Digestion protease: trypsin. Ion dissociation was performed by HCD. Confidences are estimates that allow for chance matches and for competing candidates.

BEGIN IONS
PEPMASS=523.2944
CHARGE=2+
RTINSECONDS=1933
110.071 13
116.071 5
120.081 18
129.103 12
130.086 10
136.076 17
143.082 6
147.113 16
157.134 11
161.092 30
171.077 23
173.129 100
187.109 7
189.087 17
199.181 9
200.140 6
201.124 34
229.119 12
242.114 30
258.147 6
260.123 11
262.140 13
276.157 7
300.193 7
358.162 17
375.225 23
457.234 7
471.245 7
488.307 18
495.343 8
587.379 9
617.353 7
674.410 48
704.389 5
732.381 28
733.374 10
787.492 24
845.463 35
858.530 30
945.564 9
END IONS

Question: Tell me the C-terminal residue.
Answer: Lysine, K.

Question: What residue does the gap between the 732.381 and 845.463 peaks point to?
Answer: They sit 113.082 apart, and that matches leucine or isoleucine (L/I) (residue mass 113.084).

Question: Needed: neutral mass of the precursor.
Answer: First m/z − 1.00728, then × 2: 1044.574 Da.

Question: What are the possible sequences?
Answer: SLIDEIVEK [very strong, 99%]

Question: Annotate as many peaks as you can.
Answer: a2 (173.13), y7 (845.46), b2 (201.12), y6 (732.38), y3 (375.23), y4 (488.31), internal-IDE (358.16), y1 (147.11), internal-ID (229.12), y1-18 (129.10), y1-17 (130.09), internal-LIDE (471.25), y5 (617.35), internal-DEIV (457.23), y2 (276.16), y2-18 (258.15)

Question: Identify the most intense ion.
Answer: m/z 173.129 represents a2, namely the first 2 residues (SL), charge 1+, minus CO.

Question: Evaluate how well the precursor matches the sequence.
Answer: The computed m/z is 523.2924; the error is therefore +3.8 ppm.

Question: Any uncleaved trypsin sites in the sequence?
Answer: The peptide contains none.